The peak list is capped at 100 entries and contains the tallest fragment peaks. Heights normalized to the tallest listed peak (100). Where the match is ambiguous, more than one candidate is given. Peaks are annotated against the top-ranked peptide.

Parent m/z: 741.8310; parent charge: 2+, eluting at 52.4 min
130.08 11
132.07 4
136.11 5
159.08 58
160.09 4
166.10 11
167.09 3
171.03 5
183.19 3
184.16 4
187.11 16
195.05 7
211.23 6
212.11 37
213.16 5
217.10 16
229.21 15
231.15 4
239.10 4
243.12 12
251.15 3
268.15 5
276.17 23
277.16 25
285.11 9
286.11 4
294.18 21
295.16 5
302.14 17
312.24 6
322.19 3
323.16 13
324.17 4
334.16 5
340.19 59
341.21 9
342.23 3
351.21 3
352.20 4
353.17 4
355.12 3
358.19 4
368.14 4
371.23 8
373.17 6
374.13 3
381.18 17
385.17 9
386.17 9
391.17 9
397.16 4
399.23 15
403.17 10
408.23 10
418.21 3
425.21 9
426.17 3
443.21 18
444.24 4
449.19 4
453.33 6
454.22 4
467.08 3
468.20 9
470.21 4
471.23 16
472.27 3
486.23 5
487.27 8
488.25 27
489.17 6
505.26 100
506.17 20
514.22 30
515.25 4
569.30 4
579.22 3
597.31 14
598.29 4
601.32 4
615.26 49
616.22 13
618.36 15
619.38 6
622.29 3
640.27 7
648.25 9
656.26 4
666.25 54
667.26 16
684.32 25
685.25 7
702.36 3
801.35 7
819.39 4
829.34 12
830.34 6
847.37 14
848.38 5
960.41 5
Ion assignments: 166.10 -> y1 +F, 294.18 -> y2 +Q, 408.23 -> y3 +N, 505.26 -> y4 +P, 618.36 -> y5 +I, 213.16 -> b2 +(pyro)-QT, 399.23 -> b3 +W, 514.22 -> b4 +D, 615.26 -> b5 +T, 702.36 -> b6 +S, 276.17 -> y2-H2O, 277.16 -> y2-NH3, 391.17 -> y3-NH3, 487.27 -> y4-H2O, 488.25 -> y4-NH3, 601.32 -> y5-NH3, 195.05 -> b2-H2O, 381.18 -> b3-H2O, 597.31 -> b5-H2O, 684.32 -> b6-H2O, 847.37 -> b7-H2O, 960.41 -> b8-H2O, 371.23 -> a3, 486.23 -> a4, 136.11 -> imm(Y), 159.08 -> imm(W), 489.17 -> y4-NH3 13C, 506.17 -> y4 13C, 515.25 -> b4 13C, 616.22 -> b5 13C, 619.38 -> y5 13C
Plausible peptides:
1. (pyro)-QTWDTSYIPNQF | 0.99
Modified residues: cyclisation to pyroglutamate on the N-terminus
Elemental formula: C69H91N15O22
Calculated mass: 1481.6463 Da
Precursor mass error: +0.8 ppm
Backbone bonds with an ion: 10 of 11
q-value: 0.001
Protein: Uncharacterized protein (Ccel_0835, B8I8H9)
Protein's organism: Ruminiclostridium cellulolyticum
Observed mass: 1481.647 Da
Residues the ladder does not order: Q1-T2

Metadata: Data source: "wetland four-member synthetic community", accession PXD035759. Sample conditions: organism: Ruminiclostridium cellulolyticum + Desulfovibrio vulgaris + Methanospirillum hungatei + Methanosaeta concilii; strain: H10 + Hildenborough + JF-1 + GP6; material: cells (quad-culture cell pellet); medium: modified VM medium with 10 g/L cellulose. Protease for the digest: trypsin. The instrument was LTQ Orbitrap Elite, and the fragmentation method was HCD. Fragment tolerance: 0.5 m/z.